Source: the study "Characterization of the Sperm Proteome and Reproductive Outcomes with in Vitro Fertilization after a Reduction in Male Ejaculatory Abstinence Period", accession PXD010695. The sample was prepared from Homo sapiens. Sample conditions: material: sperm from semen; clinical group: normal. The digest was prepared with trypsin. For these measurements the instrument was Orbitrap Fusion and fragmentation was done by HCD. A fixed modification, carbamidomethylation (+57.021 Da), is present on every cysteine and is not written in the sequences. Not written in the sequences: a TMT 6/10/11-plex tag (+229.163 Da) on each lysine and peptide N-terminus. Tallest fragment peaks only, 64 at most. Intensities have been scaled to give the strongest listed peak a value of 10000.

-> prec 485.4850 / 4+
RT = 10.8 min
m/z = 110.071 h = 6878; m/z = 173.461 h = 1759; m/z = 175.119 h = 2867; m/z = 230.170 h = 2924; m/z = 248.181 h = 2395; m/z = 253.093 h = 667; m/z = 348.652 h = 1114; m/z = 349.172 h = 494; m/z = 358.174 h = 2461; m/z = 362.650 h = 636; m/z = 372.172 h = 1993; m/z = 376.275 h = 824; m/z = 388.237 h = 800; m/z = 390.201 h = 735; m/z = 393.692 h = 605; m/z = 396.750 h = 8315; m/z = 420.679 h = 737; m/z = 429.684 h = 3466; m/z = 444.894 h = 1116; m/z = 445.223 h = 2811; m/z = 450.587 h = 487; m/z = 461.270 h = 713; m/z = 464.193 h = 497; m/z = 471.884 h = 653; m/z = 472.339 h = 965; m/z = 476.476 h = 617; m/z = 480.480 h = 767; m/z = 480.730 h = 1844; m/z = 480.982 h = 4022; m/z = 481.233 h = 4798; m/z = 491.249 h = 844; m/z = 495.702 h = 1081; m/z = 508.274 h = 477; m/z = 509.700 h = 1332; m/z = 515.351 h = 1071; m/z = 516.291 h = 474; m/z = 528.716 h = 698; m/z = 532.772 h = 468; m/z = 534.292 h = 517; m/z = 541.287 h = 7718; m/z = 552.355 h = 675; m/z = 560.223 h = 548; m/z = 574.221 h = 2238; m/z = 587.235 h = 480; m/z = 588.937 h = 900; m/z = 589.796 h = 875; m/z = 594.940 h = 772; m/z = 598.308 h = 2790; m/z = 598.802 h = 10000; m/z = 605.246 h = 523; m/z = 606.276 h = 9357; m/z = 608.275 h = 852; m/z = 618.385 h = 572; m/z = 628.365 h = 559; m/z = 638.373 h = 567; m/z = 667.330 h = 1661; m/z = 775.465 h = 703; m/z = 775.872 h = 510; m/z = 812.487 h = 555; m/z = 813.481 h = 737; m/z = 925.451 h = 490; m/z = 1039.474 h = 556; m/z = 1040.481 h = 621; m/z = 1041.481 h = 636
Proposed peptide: CTDHN(deam)CEPYKR, probability 99%
Molecular formula: C75[13C]8H129N21[15N]2O26S2
Calculated monoisotopic mass: 1937.9130 Da
Precursor error: -1.1 ppm
Intensity explained: 71%
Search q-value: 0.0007
Protein: Zona pellucida-binding protein 1 (ZPBP, Q9BS86)
Protein's organism: Homo sapiens
Peak identities:
m/z 110.07: imm H
m/z 175.12: y1
m/z 230.17: whole tag
m/z 253.09: internal-DH
m/z 372.17: b4²⁺
m/z 388.24: y4-NH3²⁺
m/z 390.20: b1
m/z 396.75: y4²⁺
m/z 420.68: b5-H2O²⁺
m/z 429.68: b5²⁺
m/z 445.22: y8³⁺
m/z 461.27: y5²⁺
m/z 480.98: precursor-H2O⁴⁺
m/z 481.23: precursor-NH3⁴⁺
m/z 491.25: b2
m/z 509.70: b6²⁺
m/z 515.35: y2-NH3
m/z 532.77: y6-NH3²⁺
m/z 541.29: y6²⁺
m/z 574.22: b7²⁺
m/z 588.94: b10³⁺
m/z 589.80: y7-H2O²⁺
m/z 598.80: y7²⁺
m/z 606.28: b3
m/z 618.39: internal-PYK
m/z 667.33: y8²⁺
m/z 775.47: y4-NH3